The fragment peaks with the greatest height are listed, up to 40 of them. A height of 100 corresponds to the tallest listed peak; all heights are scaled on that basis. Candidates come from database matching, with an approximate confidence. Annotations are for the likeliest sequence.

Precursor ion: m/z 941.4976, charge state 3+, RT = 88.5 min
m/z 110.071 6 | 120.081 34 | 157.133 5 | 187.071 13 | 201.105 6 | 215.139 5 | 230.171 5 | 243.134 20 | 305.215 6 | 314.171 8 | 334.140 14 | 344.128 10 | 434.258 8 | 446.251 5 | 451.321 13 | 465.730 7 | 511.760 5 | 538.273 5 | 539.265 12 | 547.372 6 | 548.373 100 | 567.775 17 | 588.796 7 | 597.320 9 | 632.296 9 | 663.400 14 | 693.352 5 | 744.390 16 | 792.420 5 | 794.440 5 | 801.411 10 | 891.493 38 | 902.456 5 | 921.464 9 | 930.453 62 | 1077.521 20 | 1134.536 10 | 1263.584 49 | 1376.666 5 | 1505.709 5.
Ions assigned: {"451.321": "y1", "548.373": "y2", "663.400": "y3", "794.440": "y4", "891.493": "y5", "446.251": "y5++", "434.258": "b1", "597.320": "b2", "744.390": "b3", "801.411": "b4", "930.453": "b5", "1077.521": "b6", "1134.536": "b7", "1263.584": "b8", "1376.666": "b9", "1505.709": "b10", "902.456": "a5", "187.071": "GE internal", "215.139": "EI-CO internal", "243.134": "EI internal", "314.171": "IEA internal", "334.140": "FGE internal", "344.128": "PMD internal", "120.081": "imm(F)", "305.215": "cleaved tag"}
Proposed sequence: (tmtpro)-EYFGEFGEIEAIELPMDPK(tmtpro) - high
Theoretical neutral mass: 2821.4381 Da
Precursor error: +11.6 ppm
Cleavages seen: 15 of 18

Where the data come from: Biological source: Homo sapiens. Sample details: material: cells. Protease for the digest: trypsin. Fragmentation used: HCD.